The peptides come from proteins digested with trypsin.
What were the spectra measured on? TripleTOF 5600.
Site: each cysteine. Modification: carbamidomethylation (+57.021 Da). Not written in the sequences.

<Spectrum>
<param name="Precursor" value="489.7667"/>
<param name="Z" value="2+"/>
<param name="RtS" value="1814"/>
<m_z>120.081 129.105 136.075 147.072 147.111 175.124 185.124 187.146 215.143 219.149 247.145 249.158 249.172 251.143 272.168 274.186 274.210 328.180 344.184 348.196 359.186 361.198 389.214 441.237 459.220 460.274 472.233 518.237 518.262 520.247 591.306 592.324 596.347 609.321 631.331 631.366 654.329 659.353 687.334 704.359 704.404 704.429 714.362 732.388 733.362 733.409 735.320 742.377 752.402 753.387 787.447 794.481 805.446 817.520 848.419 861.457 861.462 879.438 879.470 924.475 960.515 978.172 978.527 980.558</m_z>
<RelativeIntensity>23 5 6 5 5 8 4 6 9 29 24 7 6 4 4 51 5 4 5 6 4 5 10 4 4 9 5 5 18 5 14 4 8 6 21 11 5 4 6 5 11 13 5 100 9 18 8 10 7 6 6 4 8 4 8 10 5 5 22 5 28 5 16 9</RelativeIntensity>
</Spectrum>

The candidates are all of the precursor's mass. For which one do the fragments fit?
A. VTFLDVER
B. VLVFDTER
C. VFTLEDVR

Answer C: VFTLEDVR.

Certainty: firm
Identified fragments: 120.081: immonium F, 219.149: a_2, 247.145: b_2, 274.186: y_2, 344.184: int TLE, 348.196: b_3, 389.214: y_3, 518.262: y_4, 631.331: y_5, 687.334: b_6-18, 732.388: y_6, 861.457: y_7-18, 879.470: y_7, 978.527: precursor